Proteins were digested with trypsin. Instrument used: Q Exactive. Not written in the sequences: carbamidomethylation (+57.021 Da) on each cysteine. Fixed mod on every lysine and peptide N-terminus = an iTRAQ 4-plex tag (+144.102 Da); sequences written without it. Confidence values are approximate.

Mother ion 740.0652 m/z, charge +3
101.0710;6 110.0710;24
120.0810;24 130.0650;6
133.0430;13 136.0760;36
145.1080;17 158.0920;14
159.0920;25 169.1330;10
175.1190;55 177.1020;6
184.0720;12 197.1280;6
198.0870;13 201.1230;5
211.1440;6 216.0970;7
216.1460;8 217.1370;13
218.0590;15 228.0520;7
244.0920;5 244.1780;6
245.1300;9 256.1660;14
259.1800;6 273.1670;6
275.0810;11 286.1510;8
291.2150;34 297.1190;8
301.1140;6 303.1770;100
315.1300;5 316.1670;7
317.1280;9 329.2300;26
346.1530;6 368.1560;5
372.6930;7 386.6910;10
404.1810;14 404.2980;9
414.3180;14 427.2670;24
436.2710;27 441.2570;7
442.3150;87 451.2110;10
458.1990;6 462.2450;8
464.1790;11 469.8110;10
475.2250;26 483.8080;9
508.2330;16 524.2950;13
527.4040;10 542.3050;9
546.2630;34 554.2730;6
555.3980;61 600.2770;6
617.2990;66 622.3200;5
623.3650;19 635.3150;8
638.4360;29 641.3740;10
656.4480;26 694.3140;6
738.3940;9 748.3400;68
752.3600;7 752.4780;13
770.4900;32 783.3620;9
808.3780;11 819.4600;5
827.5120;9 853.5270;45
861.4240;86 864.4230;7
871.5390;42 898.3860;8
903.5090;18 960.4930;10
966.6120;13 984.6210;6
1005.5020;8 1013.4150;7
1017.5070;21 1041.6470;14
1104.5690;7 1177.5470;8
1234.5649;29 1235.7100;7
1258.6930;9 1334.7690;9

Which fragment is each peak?
  175.1190 y_1
  303.1770 y_3
  475.2250 y_5
  546.2630 y_6
  617.2990 y_7
  748.3400 y_8
  861.4240 y_9
  960.4930 y_10
  1017.5070 y_11
  1177.5470 y_12
  1234.5649 y_13
  216.1460 b_1
  329.2300 b_2
  442.3150 b_3
  555.3980 b_4
  656.4480 b_5
  770.4900 b_6
  871.5390 b_7
  984.6210 b_8
  1041.6470 b_9
  1258.6930 b_11
  158.0920 y_1-NH3
  286.1510 y_3-NH3
  458.1990 y_5-NH3
  600.2770 y_7-NH3
  638.4360 b_5-H2O
  752.4780 b_6-H2O
  853.5270 b_7-H2O
  966.6120 b_8-H2O
  414.3180 a_3
  527.4040 a_4
  198.0870 int. TN-H2O
  216.0970 int. TN
  217.1370 int. LM-CO
  218.0590 int. GC
  244.0920 int. AGD
  245.1300 int. LM
  275.0810 int. GCG
  301.1140 int. AGDG
  315.1300 int. AAGD
  316.1670 int. LMA
  317.1280 int. CGV
  133.0430 C(cam) immonium
  145.1080 intact tag

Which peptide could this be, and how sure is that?
ALLLTNTLGCGVLMAAGDGAR
Est. probability: 0.99
Next best: none in contention

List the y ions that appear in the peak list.
y1, y3, y5, y6, y7, y8, y9, y10, y11, y12 and y13.

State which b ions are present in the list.
b1, b2, b3, b4, b5, b6, b7, b8, b9 and b11.

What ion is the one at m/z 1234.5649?
Peak at m/z 1234.5649, assigned y_13: the last 13 residues (GCGVLMAAGDGAR), charge 1+.